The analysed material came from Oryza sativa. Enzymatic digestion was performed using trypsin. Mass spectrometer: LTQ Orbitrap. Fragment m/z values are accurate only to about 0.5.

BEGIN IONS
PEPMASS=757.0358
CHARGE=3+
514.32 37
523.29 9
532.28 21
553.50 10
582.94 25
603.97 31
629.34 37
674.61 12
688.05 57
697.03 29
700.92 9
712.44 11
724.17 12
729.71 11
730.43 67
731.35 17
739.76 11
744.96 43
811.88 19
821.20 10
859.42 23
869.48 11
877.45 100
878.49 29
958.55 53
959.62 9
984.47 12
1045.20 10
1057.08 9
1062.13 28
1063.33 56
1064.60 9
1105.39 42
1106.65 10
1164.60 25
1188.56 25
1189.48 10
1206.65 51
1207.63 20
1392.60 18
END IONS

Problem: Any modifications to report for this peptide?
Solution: The answer is no.

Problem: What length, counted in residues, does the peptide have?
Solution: The peptide has 18 residues.

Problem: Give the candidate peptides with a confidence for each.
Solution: RPLVEESFFTWFTDTEHK
Conf.: 99%

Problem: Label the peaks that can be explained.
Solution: 514.32 is y4, 532.28 is y8^2, 553.50 is b9^2, 582.94 is y9^2, 603.97 is b10^2, 629.34 is y5, 688.05 is b11-18^2, 697.03 is b11^2, 712.44 is y6-18, 729.71 is y11^2, 730.43 is y6, 731.35 is y6 M+1, 821.20 is b13^2, 859.42 is y7-18, 869.48 is b14-18^2, 877.45 is y7, 958.55 is b8, 959.62 is b8 M+1, 984.47 is b16-18^2, 1057.08 is y17^2, 1062.13 is b17^2, 1063.33 is y8, 1164.60 is y9, 1206.65 is b10, 1207.63 is b10 M+1, 1392.60 is b11

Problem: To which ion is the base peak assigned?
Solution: m/z 877.45 is y7: the last 7 residues (FTDTEHK), charge 1+.